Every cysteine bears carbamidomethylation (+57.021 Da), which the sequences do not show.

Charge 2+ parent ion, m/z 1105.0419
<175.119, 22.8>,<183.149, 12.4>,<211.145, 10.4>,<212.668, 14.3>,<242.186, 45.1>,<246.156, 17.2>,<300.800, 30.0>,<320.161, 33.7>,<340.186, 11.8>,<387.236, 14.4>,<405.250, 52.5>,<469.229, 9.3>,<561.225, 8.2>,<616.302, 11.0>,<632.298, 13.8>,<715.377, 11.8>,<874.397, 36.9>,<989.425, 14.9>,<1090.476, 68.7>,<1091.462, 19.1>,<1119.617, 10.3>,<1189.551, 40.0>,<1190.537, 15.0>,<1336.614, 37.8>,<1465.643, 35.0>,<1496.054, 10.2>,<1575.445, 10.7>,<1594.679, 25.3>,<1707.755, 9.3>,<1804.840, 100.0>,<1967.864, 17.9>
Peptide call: LKYPLEEFVTDNQQEEAR
Match probability: 0.99
Other possibilities: none close
Precursor error: -0.3 ppm
Backbone bonds with an ion: 13 of 17
Source protein: 4-aminobutyrate aminotransferase, mitochondrial (Abat, P50554)
Position in protein: 251-268
Species: Rattus norvegicus
Measured neutral mass: 2208.069 Da
Residues whose order the peaks leave open: L1-K2, N12-Q13, Q14-E16
Assignments: 175.119 y1, 183.149 internal PL-CO, 211.145 internal PL, 242.186 b2, 246.156 y2, 340.186 internal PLE, 387.236 b3-H2O, 405.250 b3, 469.229 internal PLEE, 616.302 internal PLEEF, 632.298 y5, 874.397 y7, 989.425 y8, 1090.476 y9, 1119.617 b9, 1189.551 y10, 1336.614 y11, 1465.643 y12, 1594.679 y13, 1707.755 y14, 1804.840 y15, 1967.864 y16

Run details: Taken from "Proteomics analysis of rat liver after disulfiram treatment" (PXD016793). Species of origin: Rattus norvegicus. The sample: strain: Sprague-Dawley; material: liver; treatment: disulfiram; dose: 100 mg/kg body weight; medium: standard diet; time: 12 weeks. The digest was prepared with trypsin. Fragmentation was carried out by HCD, with Q Exactive as the instrument.